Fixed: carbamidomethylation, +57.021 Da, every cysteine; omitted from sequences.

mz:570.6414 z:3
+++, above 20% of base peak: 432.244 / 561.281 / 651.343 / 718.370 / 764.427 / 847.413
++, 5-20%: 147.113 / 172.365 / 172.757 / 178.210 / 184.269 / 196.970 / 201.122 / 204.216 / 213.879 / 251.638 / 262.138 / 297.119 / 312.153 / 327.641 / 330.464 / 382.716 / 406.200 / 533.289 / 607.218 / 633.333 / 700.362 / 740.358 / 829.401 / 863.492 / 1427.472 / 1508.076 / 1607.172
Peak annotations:
y1	147.113
y4	432.244
y5	533.289
y7	718.370
y8	847.413
b6	651.343
b7	764.427
b7 2+	382.716
b8	863.492
y7-H2O	700.362
y8-H2O	829.401
b6-H2O	633.333
int VT	201.122
Candidates, best first:
1. IHAVTELVEGQTPSTK (fairly confident, 90%)
Formula: C74H124N20O26; Calculated mass: 1708.8996 Da; Intensity explained: 68%; Bond coverage: 7 of 15; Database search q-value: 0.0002; From protein: Large ribosomal subunit protein uL4 (rplD, A0QSD2); Organism: Mycolicibacterium smegmatis; Residues whose order the peaks leave open: I1-E6, G10-Q11, P13-T15

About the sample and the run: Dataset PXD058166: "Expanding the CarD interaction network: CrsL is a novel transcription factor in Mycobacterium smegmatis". This one is from Mycolicibacterium smegmatis. Conditions of this sample: material: cells; genotype: wild type (untagged); time: stationary phase (24 h); medium: Middlebrook 7H9 with 0.2% glycerol and 0.05% Tween 80; extract: anti-FLAG immunoprecipitation eluate. The sample was digested using trypsin. Acquisition details: instrument Orbitrap Fusion Lumos, fragmentation HCD.